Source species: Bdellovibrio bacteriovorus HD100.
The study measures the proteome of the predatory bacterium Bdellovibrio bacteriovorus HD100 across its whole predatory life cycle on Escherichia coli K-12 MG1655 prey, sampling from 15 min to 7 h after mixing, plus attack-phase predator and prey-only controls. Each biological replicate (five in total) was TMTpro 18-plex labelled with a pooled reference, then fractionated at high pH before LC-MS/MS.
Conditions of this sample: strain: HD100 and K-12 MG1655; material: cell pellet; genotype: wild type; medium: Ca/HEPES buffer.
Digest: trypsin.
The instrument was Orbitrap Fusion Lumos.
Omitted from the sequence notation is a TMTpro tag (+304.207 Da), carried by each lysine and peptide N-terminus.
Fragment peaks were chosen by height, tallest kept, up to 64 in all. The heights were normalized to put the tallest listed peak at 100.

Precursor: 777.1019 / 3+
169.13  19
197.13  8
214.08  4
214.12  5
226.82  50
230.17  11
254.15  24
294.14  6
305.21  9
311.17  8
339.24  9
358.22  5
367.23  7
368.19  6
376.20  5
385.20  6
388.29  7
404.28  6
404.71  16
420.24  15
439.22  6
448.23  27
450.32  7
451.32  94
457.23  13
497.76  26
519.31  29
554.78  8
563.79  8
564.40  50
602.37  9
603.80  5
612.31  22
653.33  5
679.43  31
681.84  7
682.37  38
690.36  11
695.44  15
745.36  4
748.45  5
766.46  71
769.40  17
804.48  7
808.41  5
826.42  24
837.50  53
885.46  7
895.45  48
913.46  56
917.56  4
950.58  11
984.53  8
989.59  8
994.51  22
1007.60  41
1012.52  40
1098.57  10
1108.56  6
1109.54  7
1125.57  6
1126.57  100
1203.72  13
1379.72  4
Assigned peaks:
PV-CO internal	169.13
PV internal	197.13
VN internal	214.12
PVG internal	254.15
tag ion	305.21
VNP internal	311.17
PVGL internal	367.23
NPVG internal	368.19
b1	420.24
y1	451.32
b2	519.31
y2	564.40
y9++	602.37
y3	679.43
b3	682.37
y4-H2O	748.45
y4	766.46
b4	769.40
b5-H2O	808.41
b5	826.42
y5	837.50
a6	885.46
b6-H2O	895.45
b6	913.46
y6	950.58
a7	984.53
y7-H2O	989.59
b7-H2O	994.51
y7	1007.60
b7	1012.52
a8	1098.57
b8-H2O	1108.56
b8-NH3	1109.54
b8	1126.57
y9	1203.72
b11	1379.72
Best hit: DVYSGSVNPVGLASDIK (prob. 0.99)
Monoisotopic mass: 2328.2822 Da; Cleavages seen: 15 of 16; Source protein: Putative peptidoglycan-binding protein (Bd1358, Q6MNA2)